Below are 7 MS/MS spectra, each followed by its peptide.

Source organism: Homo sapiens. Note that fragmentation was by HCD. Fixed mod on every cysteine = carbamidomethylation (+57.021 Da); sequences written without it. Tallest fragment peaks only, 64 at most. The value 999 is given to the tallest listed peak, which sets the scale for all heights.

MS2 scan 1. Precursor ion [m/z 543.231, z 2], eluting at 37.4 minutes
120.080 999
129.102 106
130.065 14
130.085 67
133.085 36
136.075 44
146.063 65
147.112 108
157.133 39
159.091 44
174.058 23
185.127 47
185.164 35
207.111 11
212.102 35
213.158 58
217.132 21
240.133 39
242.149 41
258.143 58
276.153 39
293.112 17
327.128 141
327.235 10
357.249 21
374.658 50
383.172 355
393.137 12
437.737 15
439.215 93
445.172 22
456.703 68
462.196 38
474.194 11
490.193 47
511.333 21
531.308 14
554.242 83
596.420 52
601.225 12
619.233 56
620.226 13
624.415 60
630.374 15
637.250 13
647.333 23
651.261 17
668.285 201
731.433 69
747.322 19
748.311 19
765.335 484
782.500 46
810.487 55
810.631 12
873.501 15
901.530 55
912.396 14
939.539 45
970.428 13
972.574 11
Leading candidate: [Acetyl]-MFPNDYEK
Chance of being right: 99%
Annotated peaks:
120.080 999 immonium F
129.102 106 y1-H2O
130.065 14 unassigned
130.085 67 y1-NH3
133.085 36 unassigned
136.075 44 immonium Y
146.063 65 a1
147.112 108 y1
157.133 39 unassigned
159.091 44 unassigned
174.058 23 b1
185.127 47 unassigned
185.164 35 unassigned
207.111 11 unassigned
212.102 35 int(PN)
213.158 58 unassigned
217.132 21 unassigned
240.133 39 unassigned
242.149 41 unassigned
258.143 58 y2-H2O
276.153 39 y2
293.112 17 int(YE)
327.128 141 int(PND)
327.235 10 unassigned
357.249 21 unassigned
374.658 50 y6-NH3^2
383.172 355 y6^2
393.137 12 int(NDY)
437.737 15 unassigned
439.215 93 y3
445.172 22 unassigned
456.703 68 y7^2
462.196 38 unassigned
474.194 11 int(FPND)
490.193 47 int(PNDY)
511.333 21 unassigned
531.308 14 unassigned
554.242 83 y4
596.420 52 unassigned
601.225 12 unassigned
619.233 56 int(PNDYE)
620.226 13 unassigned
624.415 60 unassigned
630.374 15 unassigned
637.250 13 unassigned
647.333 23 unassigned
651.261 17 y5-NH3
668.285 201 y5
731.433 69 unassigned
747.322 19 y6-H2O
748.311 19 y6-NH3
765.335 484 y6
782.500 46 unassigned
810.487 55 unassigned
810.631 12 unassigned
873.501 15 unassigned
901.530 55 unassigned
912.396 14 y7
939.539 45 unassigned
970.428 13 unassigned
972.574 11 unassigned

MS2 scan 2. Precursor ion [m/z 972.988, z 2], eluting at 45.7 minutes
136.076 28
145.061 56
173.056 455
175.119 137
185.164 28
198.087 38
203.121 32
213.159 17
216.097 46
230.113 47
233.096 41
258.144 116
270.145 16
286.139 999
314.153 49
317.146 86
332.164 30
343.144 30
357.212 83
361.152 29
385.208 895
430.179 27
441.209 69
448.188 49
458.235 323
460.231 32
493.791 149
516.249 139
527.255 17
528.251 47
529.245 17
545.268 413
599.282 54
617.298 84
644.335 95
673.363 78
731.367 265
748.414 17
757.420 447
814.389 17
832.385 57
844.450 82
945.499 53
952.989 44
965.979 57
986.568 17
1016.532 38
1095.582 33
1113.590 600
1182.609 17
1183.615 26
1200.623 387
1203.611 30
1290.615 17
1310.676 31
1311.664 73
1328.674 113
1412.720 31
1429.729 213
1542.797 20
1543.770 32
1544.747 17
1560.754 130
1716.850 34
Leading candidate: [Carbamyl]-EIVMTQSPATLSVSPGER
Chance of being right: 99%
Annotated peaks:
136.076 28 unassigned
145.061 56 a1
173.056 455 b1
175.119 137 y1
185.164 28 int(IV-CO)
198.087 38 int(QS-H2O)
203.121 32 unassigned
213.159 17 int(IV)
216.097 46 int(QS)
230.113 47 int(TQ)
233.096 41 int(MT)
258.144 116 a2
270.145 16 int(PAT)
286.139 999 b2
314.153 49 int(VMT-H2O)
317.146 86 int(TQS)
332.164 30 int(VMT)
343.144 30 int(MTQ-H2O)
357.212 83 a3
361.152 29 int(MTQ)
385.208 895 b3
430.179 27 unassigned
441.209 69 y4-NH3
448.188 49 int(MTQS)
458.235 323 y4
460.231 32 unassigned
493.791 149 unassigned
516.249 139 b4
527.255 17 y5-H2O
528.251 47 unassigned
529.245 17 unassigned
545.268 413 y5
599.282 54 b5-H2O
617.298 84 b5
644.335 95 y6
673.363 78 unassigned
731.367 265 y7
748.414 17 unassigned
757.420 447 unassigned
814.389 17 unassigned
832.385 57 b7
844.450 82 y8
945.499 53 y9
952.989 44 unassigned
965.979 57 unassigned
986.568 17 unassigned
1016.532 38 y10
1095.582 33 y11-H2O
1113.590 600 y11
1182.609 17 y12-H2O
1183.615 26 unassigned
1200.623 387 y12
1203.611 30 unassigned
1290.615 17 unassigned
1310.676 31 y13-H2O
1311.664 73 y13-NH3
1328.674 113 y13
1412.720 31 unassigned
1429.729 213 y14
1542.797 20 unassigned
1543.770 32 unassigned
1544.747 17 unassigned
1560.754 130 y15
1716.850 34 unassigned

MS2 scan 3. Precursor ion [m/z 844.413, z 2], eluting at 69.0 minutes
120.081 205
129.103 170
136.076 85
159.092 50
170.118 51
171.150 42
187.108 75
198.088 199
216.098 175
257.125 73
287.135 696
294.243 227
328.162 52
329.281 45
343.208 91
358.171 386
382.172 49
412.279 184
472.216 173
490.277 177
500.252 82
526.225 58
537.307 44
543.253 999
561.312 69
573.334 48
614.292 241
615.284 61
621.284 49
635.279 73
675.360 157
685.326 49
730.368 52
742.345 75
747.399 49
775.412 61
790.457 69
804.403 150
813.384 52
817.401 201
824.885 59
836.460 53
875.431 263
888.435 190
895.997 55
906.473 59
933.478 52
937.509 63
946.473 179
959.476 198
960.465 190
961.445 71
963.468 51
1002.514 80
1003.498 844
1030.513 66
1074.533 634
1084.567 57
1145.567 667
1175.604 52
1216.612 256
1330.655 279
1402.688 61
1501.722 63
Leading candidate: [Carbamyl]-TAAANAAAGAAENAFRAP
Chance of being right: 99%
Annotated peaks:
120.081 205 immonium F
129.103 170 unassigned
136.076 85 unassigned
159.092 50 unassigned
170.118 51 unassigned
171.150 42 unassigned
187.108 75 y2
198.088 199 b2-H2O
216.098 175 b2
257.125 73 int(AAN)
287.135 696 b3
294.243 227 unassigned
328.162 52 int(AAAN)
329.281 45 unassigned
343.208 91 y3
358.171 386 b4
382.172 49 unassigned
412.279 184 unassigned
472.216 173 b5
490.277 177 y4
500.252 82 unassigned
526.225 58 b6-NH3
537.307 44 unassigned
543.253 999 b6
561.312 69 y5
573.334 48 unassigned
614.292 241 b7
615.284 61 unassigned
621.284 49 unassigned
635.279 73 unassigned
675.360 157 y6
685.326 49 b8
730.368 52 unassigned
742.345 75 b9
747.399 49 unassigned
775.412 61 unassigned
790.457 69 unassigned
804.403 150 y7
813.384 52 b10
817.401 201 unassigned
824.885 59 unassigned
836.460 53 unassigned
875.431 263 y8
888.435 190 unassigned
895.997 55 unassigned
906.473 59 unassigned
933.478 52 unassigned
937.509 63 unassigned
946.473 179 y9
959.476 198 unassigned
960.465 190 unassigned
961.445 71 unassigned
963.468 51 unassigned
1002.514 80 unassigned
1003.498 844 y10
1030.513 66 unassigned
1074.533 634 y11
1084.567 57 unassigned
1145.567 667 y12
1175.604 52 unassigned
1216.612 256 y13
1330.655 279 y14
1402.688 61 unassigned
1501.722 63 b16

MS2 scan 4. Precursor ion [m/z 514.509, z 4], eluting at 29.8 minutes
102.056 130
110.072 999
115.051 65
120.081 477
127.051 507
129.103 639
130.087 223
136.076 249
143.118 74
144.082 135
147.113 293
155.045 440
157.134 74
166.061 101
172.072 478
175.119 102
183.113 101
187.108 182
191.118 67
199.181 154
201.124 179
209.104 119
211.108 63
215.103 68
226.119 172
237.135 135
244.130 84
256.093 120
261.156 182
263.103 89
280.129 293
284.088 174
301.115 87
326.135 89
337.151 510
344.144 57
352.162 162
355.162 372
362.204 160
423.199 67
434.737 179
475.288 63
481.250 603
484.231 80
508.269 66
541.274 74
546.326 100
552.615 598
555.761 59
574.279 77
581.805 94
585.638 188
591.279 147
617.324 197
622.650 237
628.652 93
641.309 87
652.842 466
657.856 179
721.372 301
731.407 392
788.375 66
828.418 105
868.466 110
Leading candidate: GNEVDVHAAFFHGQALTNK
Chance of being right: 99%
Annotated peaks:
102.056 130 immonium E
110.072 999 immonium H
115.051 65 unassigned
120.081 477 immonium F
127.051 507 unassigned
129.103 639 y1-H2O
130.087 223 y1-NH3
136.076 249 unassigned
143.118 74 unassigned
144.082 135 unassigned
147.113 293 y1
155.045 440 b2-NH3
157.134 74 unassigned
166.061 101 unassigned
172.072 478 b2
175.119 102 unassigned
183.113 101 unassigned
187.108 182 int(VD-CO)
191.118 67 unassigned
199.181 154 unassigned
201.124 179 unassigned
209.104 119 int(HA)
211.108 63 unassigned
215.103 68 int(VD)
226.119 172 unassigned
237.135 135 int(VH)
244.130 84 y2-NH3
256.093 120 unassigned
261.156 182 y2
263.103 89 unassigned
280.129 293 unassigned
284.088 174 b3-NH3
301.115 87 b3
326.135 89 int(EVD-H2O)
337.151 510 unassigned
344.144 57 int(EVD)
352.162 162 int(DVH)
355.162 372 unassigned
362.204 160 y3
423.199 67 int(DVHA)
434.737 179 y8^2
475.288 63 y4
481.250 603 y13^3
484.231 80 unassigned
508.269 66 y9^2
541.274 74 unassigned
546.326 100 y5
552.615 598 y15^3
555.761 59 unassigned
574.279 77 unassigned
581.805 94 y10^2
585.638 188 y16^3
591.279 147 unassigned
617.324 197 y11^2
622.650 237 unassigned
628.652 93 y17^3
641.309 87 unassigned
652.842 466 y12^2
657.856 179 unassigned
721.372 301 y13^2
731.407 392 y7
788.375 66 unassigned
828.418 105 y15^2
868.466 110 y8

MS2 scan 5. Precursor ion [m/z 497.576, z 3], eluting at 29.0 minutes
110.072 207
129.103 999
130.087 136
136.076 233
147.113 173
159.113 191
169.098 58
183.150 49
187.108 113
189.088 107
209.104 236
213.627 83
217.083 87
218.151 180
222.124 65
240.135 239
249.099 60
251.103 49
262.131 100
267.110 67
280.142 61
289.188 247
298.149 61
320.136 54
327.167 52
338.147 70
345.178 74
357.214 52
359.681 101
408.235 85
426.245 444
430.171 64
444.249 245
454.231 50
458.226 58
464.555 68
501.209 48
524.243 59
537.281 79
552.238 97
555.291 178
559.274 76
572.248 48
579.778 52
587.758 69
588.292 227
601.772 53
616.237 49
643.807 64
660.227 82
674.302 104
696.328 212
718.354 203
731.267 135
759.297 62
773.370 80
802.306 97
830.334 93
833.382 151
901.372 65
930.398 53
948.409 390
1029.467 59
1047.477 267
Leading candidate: VSEKVDDYEHAAK
Chance of being right: 99%
Annotated peaks:
110.072 207 immonium H
129.103 999 y1-H2O
130.087 136 y1-NH3
136.076 233 immonium Y
147.113 173 y1
159.113 191 a2
169.098 58 b2-H2O
183.150 49 unassigned
187.108 113 b2
189.088 107 int(SE-CO)
209.104 236 int(HA)
213.627 83 y4^2
217.083 87 int(SE)
218.151 180 y2
222.124 65 unassigned
240.135 239 unassigned
249.099 60 int(EH-H2O)
251.103 49 unassigned
262.131 100 unassigned
267.110 67 int(EH)
280.142 61 int(HAA)
289.188 247 y3
298.149 61 unassigned
320.136 54 int(EHA-H2O)
327.167 52 int(SEK-H2O)
338.147 70 int(EHA)
345.178 74 int(SEK)
357.214 52 int(EKV)
359.681 101 y6^2
408.235 85 y4-H2O
426.245 444 y4
430.171 64 int(YEH)
444.249 245 b4
454.231 50 unassigned
458.226 58 int(KVDD)
464.555 68 y12^3
501.209 48 int(YEHA)
524.243 59 y9^2
537.281 79 y5-H2O
552.238 97 unassigned
555.291 178 y5
559.274 76 unassigned
572.248 48 unassigned
579.778 52 y10-NH3^2
587.758 69 unassigned
588.292 227 y10^2
601.772 53 b10^2
616.237 49 unassigned
643.807 64 y11-H2O^2
660.227 82 unassigned
674.302 104 unassigned
696.328 212 y12^2
718.354 203 y6
731.267 135 unassigned
759.297 62 unassigned
773.370 80 b7
802.306 97 unassigned
830.334 93 unassigned
833.382 151 y7
901.372 65 unassigned
930.398 53 y8-H2O
948.409 390 y8
1029.467 59 y9-H2O
1047.477 267 y9

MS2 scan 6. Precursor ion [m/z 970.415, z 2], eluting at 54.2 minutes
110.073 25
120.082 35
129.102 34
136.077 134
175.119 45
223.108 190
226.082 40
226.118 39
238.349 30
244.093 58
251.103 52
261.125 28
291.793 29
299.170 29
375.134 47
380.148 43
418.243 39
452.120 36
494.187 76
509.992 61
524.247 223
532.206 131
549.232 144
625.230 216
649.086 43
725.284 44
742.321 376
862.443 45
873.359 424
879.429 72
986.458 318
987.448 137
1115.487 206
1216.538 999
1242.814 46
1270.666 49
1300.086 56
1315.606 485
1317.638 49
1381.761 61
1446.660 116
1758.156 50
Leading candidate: SYENMVTEIMSMGYER
Chance of being right: 99%
Annotated peaks:
110.073 25 unassigned
120.082 35 unassigned
129.102 34 unassigned
136.077 134 immonium Y
175.119 45 y1
223.108 190 a2
226.082 40 int(EN-H2O)
226.118 39 unassigned
238.349 30 unassigned
244.093 58 int(EN)
251.103 52 b2
261.125 28 unassigned
291.793 29 unassigned
299.170 29 unassigned
375.134 47 int(ENM)
380.148 43 b3
418.243 39 unassigned
452.120 36 unassigned
494.187 76 b4
509.992 61 unassigned
524.247 223 y4
532.206 131 unassigned
549.232 144 unassigned
625.230 216 b5
649.086 43 unassigned
725.284 44 unassigned
742.321 376 y6
862.443 45 unassigned
873.359 424 y7
879.429 72 unassigned
986.458 318 unassigned
987.448 137 unassigned
1115.487 206 y9
1216.538 999 y10
1242.814 46 unassigned
1270.666 49 unassigned
1300.086 56 unassigned
1315.606 485 y11
1317.638 49 unassigned
1381.761 61 unassigned
1446.660 116 y12
1758.156 50 unassigned

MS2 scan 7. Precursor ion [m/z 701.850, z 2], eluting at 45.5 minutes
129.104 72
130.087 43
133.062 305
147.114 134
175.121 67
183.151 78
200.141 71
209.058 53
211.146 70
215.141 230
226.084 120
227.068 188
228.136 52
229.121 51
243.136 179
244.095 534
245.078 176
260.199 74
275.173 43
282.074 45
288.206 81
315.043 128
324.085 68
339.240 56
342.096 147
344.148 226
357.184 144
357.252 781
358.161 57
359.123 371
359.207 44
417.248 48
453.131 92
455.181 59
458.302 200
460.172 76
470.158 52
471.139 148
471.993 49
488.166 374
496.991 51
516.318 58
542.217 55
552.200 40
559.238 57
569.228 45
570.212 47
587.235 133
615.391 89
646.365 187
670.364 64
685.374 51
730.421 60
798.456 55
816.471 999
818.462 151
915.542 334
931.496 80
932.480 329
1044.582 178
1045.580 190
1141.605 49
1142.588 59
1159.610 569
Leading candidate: DQDEVLGGMTPLK
Chance of being right: 90%
Annotated peaks:
129.104 72 y1-H2O
130.087 43 y1-NH3
133.062 305 unassigned
147.114 134 y1
175.121 67 unassigned
183.151 78 int(PL-CO)
200.141 71 unassigned
209.058 53 unassigned
211.146 70 int(PL)
215.141 230 unassigned
226.084 120 b2-H2O
227.068 188 b2-NH3
228.136 52 int(LGG)
229.121 51 int(EV)
243.136 179 unassigned
244.095 534 b2
245.078 176 int(DE)
260.199 74 y2
275.173 43 unassigned
282.074 45 unassigned
288.206 81 unassigned
315.043 128 unassigned
324.085 68 unassigned
339.240 56 y3-H2O
342.096 147 b3-NH3
344.148 226 int(DEV)
357.184 144 unassigned
357.252 781 y3
358.161 57 unassigned
359.123 371 b3
359.207 44 unassigned
417.248 48 unassigned
453.131 92 unassigned
455.181 59 unassigned
458.302 200 y4
460.172 76 a4
470.158 52 b4-H2O
471.139 148 b4-NH3
471.993 49 unassigned
488.166 374 b4
496.991 51 unassigned
516.318 58 unassigned
542.217 55 unassigned
552.200 40 unassigned
559.238 57 a5
569.228 45 b5-H2O
570.212 47 b5-NH3
587.235 133 b5
615.391 89 unassigned
646.365 187 y6
670.364 64 unassigned
685.374 51 y7-H2O
730.421 60 unassigned
798.456 55 y8-H2O
816.471 999 y8
818.462 151 unassigned
915.542 334 y9
931.496 80 unassigned
932.480 329 unassigned
1044.582 178 y10
1045.580 190 y10 iso1
1141.605 49 y11-H2O
1142.588 59 y11-NH3
1159.610 569 y11